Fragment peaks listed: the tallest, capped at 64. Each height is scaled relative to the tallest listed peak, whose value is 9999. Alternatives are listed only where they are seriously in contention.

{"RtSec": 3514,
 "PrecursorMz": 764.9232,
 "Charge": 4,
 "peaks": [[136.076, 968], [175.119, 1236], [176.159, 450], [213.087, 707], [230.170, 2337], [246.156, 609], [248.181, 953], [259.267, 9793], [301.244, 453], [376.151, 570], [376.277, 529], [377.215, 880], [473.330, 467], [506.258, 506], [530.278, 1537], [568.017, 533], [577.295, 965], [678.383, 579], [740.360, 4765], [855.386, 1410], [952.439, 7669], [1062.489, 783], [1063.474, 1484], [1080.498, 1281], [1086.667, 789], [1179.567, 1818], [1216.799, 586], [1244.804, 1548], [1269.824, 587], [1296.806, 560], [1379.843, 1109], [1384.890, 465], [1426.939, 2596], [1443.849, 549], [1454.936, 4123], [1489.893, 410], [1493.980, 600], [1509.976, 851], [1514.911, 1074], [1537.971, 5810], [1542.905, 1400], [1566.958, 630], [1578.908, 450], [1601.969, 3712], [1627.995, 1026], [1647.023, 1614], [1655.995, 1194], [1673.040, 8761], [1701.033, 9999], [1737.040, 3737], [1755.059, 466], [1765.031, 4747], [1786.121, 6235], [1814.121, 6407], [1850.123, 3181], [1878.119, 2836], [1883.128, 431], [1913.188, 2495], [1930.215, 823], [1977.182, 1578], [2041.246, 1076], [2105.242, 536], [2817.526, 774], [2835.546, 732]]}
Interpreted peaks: y1 (175.119), y3 (377.215), y4 (506.258), y5 (577.295), y6 (740.360), y7 (855.386), y8 (952.439), y9 (1080.498), y10 (1179.567), b3 (530.278), b5 (1244.804), b7 (1454.936), b8 (1601.969), b9 (1765.031), b10 (1878.119), b11 (1977.182), b12 (2105.242), y9-H2O (1062.489), y9-NH3 (1063.474), b8-CH4SO (1537.971), b9-CH4SO (1701.033), b10-CH4SO (1814.121), b11-CH4SO (1913.188), b12-CH4SO (2041.246), a5 (1216.799), a7 (1426.939), a9 (1737.040), a10 (1850.123), internal PDY (376.151), immonium Y (136.076), cleaved tag (230.170)
Call: (+229.16)-NADK(+229.16)K(+229.16)PLM(+15.99)YIVQPDYAETTR (confidence 0.99)
Molecular formula: C128[13C]12H225N30[15N]3O40S; Intensity explained: 64%; Bond coverage: 14 of 19; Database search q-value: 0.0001; Protein: Spore coat protein O (cotO, O31622); Position in protein: 9-28; Protein's organism: Bacillus subtilis; Order not fixed by the main ion series: N1-D3, P6-L7

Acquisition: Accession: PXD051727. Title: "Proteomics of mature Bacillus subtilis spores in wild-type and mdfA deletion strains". The analysed material came from Bacillus subtilis PY79. Digestion was done with trypsin. The mass spectrometer was Orbitrap Fusion.